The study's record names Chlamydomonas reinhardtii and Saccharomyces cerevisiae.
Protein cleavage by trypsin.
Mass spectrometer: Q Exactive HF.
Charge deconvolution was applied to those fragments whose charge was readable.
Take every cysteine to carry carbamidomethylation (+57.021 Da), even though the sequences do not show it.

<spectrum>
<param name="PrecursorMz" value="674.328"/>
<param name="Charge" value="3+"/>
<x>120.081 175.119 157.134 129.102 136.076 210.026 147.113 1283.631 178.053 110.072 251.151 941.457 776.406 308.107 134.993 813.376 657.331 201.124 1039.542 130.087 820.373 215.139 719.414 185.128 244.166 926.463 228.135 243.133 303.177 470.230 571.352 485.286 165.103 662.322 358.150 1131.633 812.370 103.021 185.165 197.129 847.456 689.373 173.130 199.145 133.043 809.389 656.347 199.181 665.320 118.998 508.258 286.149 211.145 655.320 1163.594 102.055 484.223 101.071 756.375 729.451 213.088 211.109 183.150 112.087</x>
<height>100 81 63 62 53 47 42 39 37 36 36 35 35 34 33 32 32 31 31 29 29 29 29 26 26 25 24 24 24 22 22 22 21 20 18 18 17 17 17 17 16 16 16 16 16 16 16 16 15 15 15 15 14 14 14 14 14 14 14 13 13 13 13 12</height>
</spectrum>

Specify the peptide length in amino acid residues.
A total of 17 residues.

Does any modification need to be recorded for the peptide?
No, nothing to report.

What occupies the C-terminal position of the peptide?
R, that is, arginine.

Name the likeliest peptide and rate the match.
LHYGHPDFINATFMTTR
Assignment confidence: 99%
Next best: nothing close

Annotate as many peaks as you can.
120.081 -> Imm-F; 175.119 -> y1; 136.076 -> Imm-Y; 110.072 -> Imm-H; 251.151 -> b2; 941.457 -> y8; 820.373 -> b7; 358.150 -> int(HYG); 809.389 -> y7-H2O; 508.258 -> y4; 655.320 -> y5; 484.223 -> b8²⁺; 756.375 -> y6; 112.087 -> Imm-R-NH3

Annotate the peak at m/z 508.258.
Assignment for m/z 508.258: y4, i.e. the last 4 residues (MTTR), charge 1+.

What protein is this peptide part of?
1,3-beta-glucan synthase component FKS1 (FKS1, P38631, Saccharomyces cerevisiae), residues 1191 to 1207 (shared; other genes: 1).

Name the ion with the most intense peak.
The peak at m/z 120.081 is assigned to Imm-F, which represents the immonium ion of phenylalanine.

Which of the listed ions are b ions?
b2, b7 and b8.